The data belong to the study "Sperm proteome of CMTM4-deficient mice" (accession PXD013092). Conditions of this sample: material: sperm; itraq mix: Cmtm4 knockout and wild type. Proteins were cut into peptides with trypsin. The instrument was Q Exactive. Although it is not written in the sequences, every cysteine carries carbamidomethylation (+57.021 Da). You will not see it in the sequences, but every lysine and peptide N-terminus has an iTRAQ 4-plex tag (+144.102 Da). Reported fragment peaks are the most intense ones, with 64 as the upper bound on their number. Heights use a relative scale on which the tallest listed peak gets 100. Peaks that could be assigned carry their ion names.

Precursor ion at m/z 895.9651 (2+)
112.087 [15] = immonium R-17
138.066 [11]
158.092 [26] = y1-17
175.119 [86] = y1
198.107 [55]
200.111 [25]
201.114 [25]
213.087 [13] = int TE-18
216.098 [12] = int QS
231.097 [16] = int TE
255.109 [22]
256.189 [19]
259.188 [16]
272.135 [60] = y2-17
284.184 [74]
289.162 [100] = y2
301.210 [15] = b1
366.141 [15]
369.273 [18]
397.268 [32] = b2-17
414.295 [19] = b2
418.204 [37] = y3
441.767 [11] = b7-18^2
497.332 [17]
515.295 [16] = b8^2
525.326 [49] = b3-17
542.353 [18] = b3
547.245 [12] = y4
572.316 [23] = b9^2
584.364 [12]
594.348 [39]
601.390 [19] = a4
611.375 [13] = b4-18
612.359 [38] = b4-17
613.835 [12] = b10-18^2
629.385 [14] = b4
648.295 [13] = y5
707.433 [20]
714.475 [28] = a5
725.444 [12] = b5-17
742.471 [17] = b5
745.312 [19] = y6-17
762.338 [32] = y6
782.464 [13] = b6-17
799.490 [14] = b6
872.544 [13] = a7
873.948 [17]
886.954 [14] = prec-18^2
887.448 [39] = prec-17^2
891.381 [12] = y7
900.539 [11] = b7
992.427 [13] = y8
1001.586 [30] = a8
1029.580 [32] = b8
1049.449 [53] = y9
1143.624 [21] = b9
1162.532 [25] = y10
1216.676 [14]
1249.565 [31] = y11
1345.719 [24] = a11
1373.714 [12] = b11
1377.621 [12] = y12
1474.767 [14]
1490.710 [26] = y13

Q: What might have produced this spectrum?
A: RLQSIGTENTEENR
How sure: high, 90%
Could also be: none found

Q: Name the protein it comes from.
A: Fructose-bisphosphate aldolase A (Aldoa, P05064), residues 43 to 56; the same sequence is also encoded elsewhere (other genes: 2).

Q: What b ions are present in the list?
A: b1, b2, b3, b4, b5, b6, b7, b8, b9 and b11.